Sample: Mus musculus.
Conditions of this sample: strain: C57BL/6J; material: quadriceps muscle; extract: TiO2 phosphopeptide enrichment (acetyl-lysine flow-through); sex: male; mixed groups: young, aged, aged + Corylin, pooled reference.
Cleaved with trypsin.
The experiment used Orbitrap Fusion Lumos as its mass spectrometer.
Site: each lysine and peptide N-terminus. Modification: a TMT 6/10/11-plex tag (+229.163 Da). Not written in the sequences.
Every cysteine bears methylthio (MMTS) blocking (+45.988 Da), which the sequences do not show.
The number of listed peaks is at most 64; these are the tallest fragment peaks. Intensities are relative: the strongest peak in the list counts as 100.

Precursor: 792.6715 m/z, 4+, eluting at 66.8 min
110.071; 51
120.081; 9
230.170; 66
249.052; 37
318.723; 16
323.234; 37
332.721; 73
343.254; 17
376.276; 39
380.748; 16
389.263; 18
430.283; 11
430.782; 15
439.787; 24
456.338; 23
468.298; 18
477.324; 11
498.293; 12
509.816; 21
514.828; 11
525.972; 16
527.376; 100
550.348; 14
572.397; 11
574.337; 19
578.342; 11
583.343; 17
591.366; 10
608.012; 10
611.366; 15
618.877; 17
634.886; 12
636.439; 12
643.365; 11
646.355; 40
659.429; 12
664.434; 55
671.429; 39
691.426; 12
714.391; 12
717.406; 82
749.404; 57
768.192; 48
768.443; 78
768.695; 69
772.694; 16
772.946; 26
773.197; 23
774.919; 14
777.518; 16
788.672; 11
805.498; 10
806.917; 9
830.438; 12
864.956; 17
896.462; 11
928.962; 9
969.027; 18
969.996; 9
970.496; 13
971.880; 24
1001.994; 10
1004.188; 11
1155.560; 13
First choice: ILAHLTGTEFMQDPDEEFMKK
Reliability: probable, 90%
Mods: only the fixed ones
Cleavages seen: 9 of 20
Organism: Mus musculus
Order taken from the database: T8-E9, F10-K20
Labelled peaks: 527.38 -> b3, 332.72 -> b4^2, 230.17 -> tag ion, 664.43 -> b4, 110.07 -> imm(H), 376.28 -> y1, 439.79 -> b6^2, 456.34 -> b2, 509.82 -> b8-H2O^2, 574.34 -> b9-H2O^2, 389.26 -> b5^2, 468.30 -> b7^2, 343.25 -> b1, 583.34 -> b9^2, 777.52 -> b5, 430.78 -> b6-H2O^2, 636.44 -> a4, 120.08 -> imm(F)